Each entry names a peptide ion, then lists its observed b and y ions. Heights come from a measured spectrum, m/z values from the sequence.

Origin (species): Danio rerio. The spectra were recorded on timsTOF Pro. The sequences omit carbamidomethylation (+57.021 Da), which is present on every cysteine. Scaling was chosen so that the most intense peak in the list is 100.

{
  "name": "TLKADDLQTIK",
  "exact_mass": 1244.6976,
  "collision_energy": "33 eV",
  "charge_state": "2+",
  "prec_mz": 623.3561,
  "peaks": [[215.139, 29, "b2"], [260.197, 94, "y2"], [343.234, 30, "b3"], [361.245, 50, "y3"], [414.271, 61, "b4"], [489.303, 15, "y4"], [529.298, 23, "b5"], [602.387, 66, "y5"], [644.325, 65, "b6"], [717.414, 78, "y6"], [757.409, 55, "b7"], [832.441, 76, "y7"], [885.468, 63, "b8"], [903.478, 100, "y8"], [986.515, 13, "b9"], [1031.573, 34, "y9"], [1099.599, 52, "b10"]]
}

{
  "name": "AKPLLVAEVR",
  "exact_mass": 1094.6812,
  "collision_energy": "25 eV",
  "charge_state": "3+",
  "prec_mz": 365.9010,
  "peaks": [[274.187, 28, "y2"], [297.192, 10, "b3"], [403.230, 57, "y3"], [410.276, 19, "b4"], [448.782, 7, "y8 2+"], [474.267, 100, "y4"], [523.360, 22, "b5"], [573.336, 55, "y5"], [622.429, 12, "b6"], [686.420, 18, "y6"], [799.504, 4, "y7"], [896.556, 3, "y8"], [1024.651, 3, "y9"]]
}

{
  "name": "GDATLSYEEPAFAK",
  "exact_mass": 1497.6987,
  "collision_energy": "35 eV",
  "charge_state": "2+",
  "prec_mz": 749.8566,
  "peaks": [[218.150, 24, "y2"], [244.093, 19, "b3"], [345.140, 26, "b4"], [365.218, 26, "y3"], [436.255, 17, "y4"], [458.225, 28, "b5"], [533.308, 100, "y5"], [545.257, 14, "b6"], [662.351, 33, "y6"], [708.320, 4, "b7"], [791.393, 48, "y7"], [837.362, 4, "b8"], [954.457, 32, "y8"], [966.405, 4, "b9"], [1041.489, 43, "y9"], [1154.573, 14, "y10"], [1255.620, 4, "y11"], [1326.658, 15, "y12"]]
}

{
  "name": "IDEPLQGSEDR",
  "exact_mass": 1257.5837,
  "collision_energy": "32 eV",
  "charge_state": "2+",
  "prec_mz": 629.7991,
  "peaks": [[229.118, 67, "b2"], [290.146, 52, "y2"], [358.161, 75, "b3"], [455.214, 100, "b4"], [506.221, 28, "y4"], [563.242, 29, "y5"], [568.298, 25, "b5"], [691.301, 64, "y6"], [804.385, 95, "y7"], [901.437, 89, "y8"], [1030.480, 23, "y9"], [1145.507, 11, "y10"]]
}

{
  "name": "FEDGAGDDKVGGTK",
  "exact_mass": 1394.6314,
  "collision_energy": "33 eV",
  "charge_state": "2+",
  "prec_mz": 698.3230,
  "peaks": [[248.160, 43, "y2"], [277.118, 67, "b2"], [305.182, 76, "y3"], [362.203, 32, "y4"], [392.145, 71, "b3"], [449.167, 94, "b4"], [461.272, 67, "y5"], [520.204, 49, "b5"], [577.225, 17, "b6"], [589.367, 79, "y6"], [692.252, 32, "b7"], [704.394, 17, "y7"], [807.279, 68, "b8"], [819.421, 73, "y8"], [876.442, 49, "y9"], [935.374, 14, "b9"], [947.479, 100, "y10"], [1004.501, 41, "y11"], [1034.443, 29, "b10"], [1091.464, 46, "b11"], [1119.528, 90, "y12"], [1148.485, 89, "b12"], [1248.570, 16, "y13"]]
}